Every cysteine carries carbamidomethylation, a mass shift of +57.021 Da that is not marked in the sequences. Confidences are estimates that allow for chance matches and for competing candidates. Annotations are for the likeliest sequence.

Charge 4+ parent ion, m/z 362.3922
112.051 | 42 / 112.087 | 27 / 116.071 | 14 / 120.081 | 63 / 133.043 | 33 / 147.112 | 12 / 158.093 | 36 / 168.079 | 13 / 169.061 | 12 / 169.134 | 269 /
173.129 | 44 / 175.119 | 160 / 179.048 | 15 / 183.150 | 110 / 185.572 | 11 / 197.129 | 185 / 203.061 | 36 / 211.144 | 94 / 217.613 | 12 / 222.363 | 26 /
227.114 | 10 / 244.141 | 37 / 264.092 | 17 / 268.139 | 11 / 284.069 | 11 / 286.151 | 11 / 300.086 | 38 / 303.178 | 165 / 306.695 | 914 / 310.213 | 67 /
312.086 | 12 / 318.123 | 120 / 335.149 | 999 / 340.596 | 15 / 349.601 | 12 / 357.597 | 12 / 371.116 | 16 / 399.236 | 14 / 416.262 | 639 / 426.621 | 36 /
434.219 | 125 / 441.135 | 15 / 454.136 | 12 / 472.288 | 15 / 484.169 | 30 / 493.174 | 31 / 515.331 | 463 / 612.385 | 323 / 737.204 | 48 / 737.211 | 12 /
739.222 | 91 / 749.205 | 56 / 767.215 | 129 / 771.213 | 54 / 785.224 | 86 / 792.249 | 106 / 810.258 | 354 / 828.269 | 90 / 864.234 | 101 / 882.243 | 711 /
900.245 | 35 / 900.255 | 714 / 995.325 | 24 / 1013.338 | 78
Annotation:
y1 +R 175.119
y2 +C 335.149
y2++ 168.079
y3 +V 434.219
y3++ 217.613
b8 785.224
b9 +D 900.255
b10 +L 1013.338
y1-NH3 158.093
y2-NH3 318.123
b2-H2O 169.061
b8-H2O 767.215
b9-H2O 882.243
b10-H2O 995.325
immonium R-NH3 112.087
immonium C(cam) 133.043
Best match: EGDSVDGSDLVCR and a calcium ion in place of two protons (+37.947 Da), position not fixed by the fragments
How sure: 40%
Competing matches: nothing close
Precursor neutral mass: 1445.540 Da

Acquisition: Sample organism: Sordaria macrospora. Conditions of this sample: material: mycelium; medium: Sordaria Westergaard's medium with 50 nM biotin and 40 mg/L arginine; time: 4 days growth; treatment: biotin boost 10 µM, 30 min; extract: biotin affinity purification (Strep-Tactin). Proteins were digested with trypsin. Which instrument? Q Exactive HF. The peak lists were processed by MaxQuant, which moves fragments of known charge to their 1+ m/z.